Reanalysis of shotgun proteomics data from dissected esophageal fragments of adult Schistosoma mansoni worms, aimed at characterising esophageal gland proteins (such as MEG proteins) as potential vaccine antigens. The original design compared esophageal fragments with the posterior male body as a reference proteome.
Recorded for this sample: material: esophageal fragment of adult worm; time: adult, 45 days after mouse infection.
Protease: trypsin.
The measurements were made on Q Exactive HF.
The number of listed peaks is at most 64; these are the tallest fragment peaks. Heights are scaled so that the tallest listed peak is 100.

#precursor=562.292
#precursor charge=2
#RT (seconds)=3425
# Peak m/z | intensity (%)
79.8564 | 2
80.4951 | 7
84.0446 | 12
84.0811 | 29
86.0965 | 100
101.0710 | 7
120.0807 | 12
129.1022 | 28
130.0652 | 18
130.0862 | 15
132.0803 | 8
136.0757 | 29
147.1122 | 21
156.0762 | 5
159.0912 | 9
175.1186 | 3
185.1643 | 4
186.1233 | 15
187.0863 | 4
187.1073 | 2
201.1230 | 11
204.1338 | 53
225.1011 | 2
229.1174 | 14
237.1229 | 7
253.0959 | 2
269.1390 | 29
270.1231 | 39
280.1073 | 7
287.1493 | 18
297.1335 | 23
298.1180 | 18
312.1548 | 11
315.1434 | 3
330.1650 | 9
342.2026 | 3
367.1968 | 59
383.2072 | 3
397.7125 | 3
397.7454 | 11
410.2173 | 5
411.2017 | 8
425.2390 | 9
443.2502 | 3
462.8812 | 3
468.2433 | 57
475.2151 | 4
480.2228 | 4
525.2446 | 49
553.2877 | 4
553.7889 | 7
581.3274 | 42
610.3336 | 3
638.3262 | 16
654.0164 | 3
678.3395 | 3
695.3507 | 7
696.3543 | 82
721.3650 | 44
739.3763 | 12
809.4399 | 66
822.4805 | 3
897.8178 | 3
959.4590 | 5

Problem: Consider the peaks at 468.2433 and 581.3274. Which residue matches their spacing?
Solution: The step is 113.0841; leucine or isoleucine (L/I) has residue mass 113.0841 and matches it.

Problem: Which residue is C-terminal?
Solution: Lysine, written K.

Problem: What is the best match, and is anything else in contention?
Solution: QWLDITYGK - secure

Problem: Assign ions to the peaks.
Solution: Imm-L/I = 86.0965, y_6 = 696.3543, y_7 = 809.4399, y_3 = 367.1968, y_4 = 468.2433, y_2 = 204.1338, b_4-H2O = 525.2446, y_5 = 581.3274, Imm-K-NH3 = 84.0811, Imm-Y = 136.0757, y_1-H2O = 129.1022, b_2-H2O = 297.1335, y_1 = 147.1122, a_2 = 287.1493, b_2-NH3 = 298.1180, b_5-H2O = 638.3262, y_1-NH3 = 130.0862, y_2-H2O = 186.1233, internal LD = 229.1174, Imm-Q-NH3 = 84.0446, b_6-H2O = 739.3763, internal DIT-H2O = 312.1548, internal LD-CO = 201.1230, Imm-W = 159.0912, internal DIT = 330.1650, b_3-NH3 = 411.2017, a_1 = 101.0710, b_3-H2O = 410.2173, b_8-H2O = 959.4590, prec-H2O(2+) = 553.2877, internal LDIT = 443.2502, y_6-H2O = 678.3395, b_2 = 315.1434, internal LDI = 342.2026, y_2-NH3 = 187.1073